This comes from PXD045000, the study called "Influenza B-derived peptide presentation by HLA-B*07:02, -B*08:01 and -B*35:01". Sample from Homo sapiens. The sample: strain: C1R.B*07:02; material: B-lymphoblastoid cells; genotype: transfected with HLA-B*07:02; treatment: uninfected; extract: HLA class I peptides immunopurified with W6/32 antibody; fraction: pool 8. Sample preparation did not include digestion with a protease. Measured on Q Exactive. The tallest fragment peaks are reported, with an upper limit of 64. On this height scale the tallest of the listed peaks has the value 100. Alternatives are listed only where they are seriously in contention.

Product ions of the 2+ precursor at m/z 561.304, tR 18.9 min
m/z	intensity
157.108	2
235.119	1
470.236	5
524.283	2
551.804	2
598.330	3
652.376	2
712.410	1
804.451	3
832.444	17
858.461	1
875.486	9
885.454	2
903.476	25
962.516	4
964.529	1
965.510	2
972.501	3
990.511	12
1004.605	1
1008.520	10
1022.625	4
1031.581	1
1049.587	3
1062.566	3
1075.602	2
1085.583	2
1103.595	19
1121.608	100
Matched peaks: 524.28: y5, 652.38: y6 +K, 965.51: y9 +PTD, 470.24: b4, 598.33: b5 +K, 832.44: b7 +PH, 903.48: b8 +A, 990.51: b9 +S, 972.50: b9-H2O, 804.45: a7, 875.49: a8, 962.52: a9, 1121.61: p
Match: RPTDKPHASL
Estimated probability: 90%
Mods: none; Calculated mass: 1120.5989 Da; Bonds covered: 6 of 9; Protein's organism: Homo sapiens; Residues whose order the peaks leave open: P2-D4, P6-H7